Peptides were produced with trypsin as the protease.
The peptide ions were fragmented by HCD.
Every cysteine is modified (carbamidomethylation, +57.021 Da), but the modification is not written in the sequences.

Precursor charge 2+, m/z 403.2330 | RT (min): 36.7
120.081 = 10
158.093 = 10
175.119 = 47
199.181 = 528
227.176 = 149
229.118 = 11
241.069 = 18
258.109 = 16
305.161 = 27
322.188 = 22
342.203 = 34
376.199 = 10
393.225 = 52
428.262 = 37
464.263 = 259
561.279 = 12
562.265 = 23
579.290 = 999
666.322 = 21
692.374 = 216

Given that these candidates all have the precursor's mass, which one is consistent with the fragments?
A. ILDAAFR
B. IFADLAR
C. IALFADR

(A)

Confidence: 99%
Annotation: F immonium (120.081), y1-NH3 (158.093), y1 (175.119), a2 (199.181), b2 (227.176), internal-LD (229.118), internal-DAA (258.109), y2-NH3 (305.161), y2 (322.188), b3 (342.203), y3-NH3 (376.199), y3 (393.225), y4 (464.263), y5-H2O (561.279), y5-NH3 (562.265), y5 (579.290), y6 (692.374)